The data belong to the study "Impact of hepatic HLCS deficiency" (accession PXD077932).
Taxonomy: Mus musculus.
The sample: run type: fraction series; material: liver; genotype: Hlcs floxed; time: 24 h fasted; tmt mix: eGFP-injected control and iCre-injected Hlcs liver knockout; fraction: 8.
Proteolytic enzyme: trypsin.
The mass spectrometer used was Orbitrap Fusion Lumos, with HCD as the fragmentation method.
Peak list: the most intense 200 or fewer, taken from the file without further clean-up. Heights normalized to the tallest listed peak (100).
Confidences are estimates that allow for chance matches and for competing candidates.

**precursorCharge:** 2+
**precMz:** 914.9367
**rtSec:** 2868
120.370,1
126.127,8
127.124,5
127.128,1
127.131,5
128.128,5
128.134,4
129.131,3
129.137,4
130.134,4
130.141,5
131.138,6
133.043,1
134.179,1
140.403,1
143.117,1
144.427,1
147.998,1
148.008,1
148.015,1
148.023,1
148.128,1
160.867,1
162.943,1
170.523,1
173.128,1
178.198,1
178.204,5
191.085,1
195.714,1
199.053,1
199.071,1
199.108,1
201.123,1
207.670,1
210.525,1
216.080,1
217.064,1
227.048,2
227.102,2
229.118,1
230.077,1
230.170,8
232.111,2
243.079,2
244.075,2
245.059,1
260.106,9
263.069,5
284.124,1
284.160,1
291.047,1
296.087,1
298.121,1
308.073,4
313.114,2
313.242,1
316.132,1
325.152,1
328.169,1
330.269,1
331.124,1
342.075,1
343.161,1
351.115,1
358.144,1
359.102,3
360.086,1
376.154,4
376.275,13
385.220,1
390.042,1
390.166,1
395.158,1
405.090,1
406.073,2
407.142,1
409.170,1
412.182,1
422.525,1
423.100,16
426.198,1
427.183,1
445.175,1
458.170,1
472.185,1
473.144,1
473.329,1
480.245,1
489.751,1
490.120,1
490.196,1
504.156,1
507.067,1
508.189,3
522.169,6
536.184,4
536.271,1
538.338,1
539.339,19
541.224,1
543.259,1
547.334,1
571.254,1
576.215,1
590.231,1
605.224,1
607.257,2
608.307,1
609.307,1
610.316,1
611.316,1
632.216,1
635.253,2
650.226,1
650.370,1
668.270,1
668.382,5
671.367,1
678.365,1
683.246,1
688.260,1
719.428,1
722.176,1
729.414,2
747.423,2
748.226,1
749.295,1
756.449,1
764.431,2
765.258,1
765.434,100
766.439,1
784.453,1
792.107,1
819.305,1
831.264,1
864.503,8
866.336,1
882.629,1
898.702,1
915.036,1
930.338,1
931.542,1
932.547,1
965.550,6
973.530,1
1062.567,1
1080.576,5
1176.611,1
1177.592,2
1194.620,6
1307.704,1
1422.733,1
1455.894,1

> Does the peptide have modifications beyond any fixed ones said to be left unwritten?
Yes, specifically carbamidomethylation on C2, oxidation on M3 and a TMT 6/10/11-plex tag on K13.

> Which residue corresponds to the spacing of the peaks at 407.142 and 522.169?
The match is aspartate (D): gap 115.027, residue mass 115.027.

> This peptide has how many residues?
13 residues long.

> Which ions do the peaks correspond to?
y4 765.434
y2 539.339
internal C[Carbamidomethyl]M[Oxidation]D 423.100
y1 376.275
b2 260.106
intact tag 230.170
reporter 126.127
y5 864.503
b4 522.169
y6 965.550
y8 1194.620
reporter 131.138
reporter 127.124
reporter 127.131
reporter 128.128
internal M[Oxidation]D 263.069
y3 668.382
reporter 130.141
y7 1080.576
reporter 129.137
internal M[Oxidation]DL 376.154
reporter 130.134
internal C[Carbamidomethyl]M[Oxidation] 308.073
reporter 128.134
internal C[Carbamidomethyl]M[Oxidation]DL 536.184
reporter 129.131
a5 607.257
internal PE 227.102
b5 635.253
y4-H2O 747.423
internal NDT-H2O 313.114
a2 232.111
y8-NH3 1177.592
y7-H2O 1062.567
y3-H2O 650.370
internal ND 230.077
y8-H2O 1176.611
y9 1307.704
imm C(cam) 133.043
internal NDT 331.124
y10 1422.733
internal M[Oxidation]DLN 490.196
internal TV 201.123
y4 13C 766.439
b4-CH4SO 458.170
b3 407.142
internal DL 229.118
internal PEY 390.166
b6 749.295
internal DLN 343.161
b5-CH4SO 571.254
b4-H2O 504.156
reporter 127.128
internal PE-CO 199.108
internal TV-CO 173.128

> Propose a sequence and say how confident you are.
1. VC[Carbamidomethyl]M[Oxidation]DLNDTVPEYK[TMT6plex] [99%]

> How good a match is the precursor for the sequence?
Computed m/z 914.9366, giving +0.1 ppm error.

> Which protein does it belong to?
Guanine deaminase (Gda, Q9R111), residues 169 to 181; number of other genes with the same peptide: 1.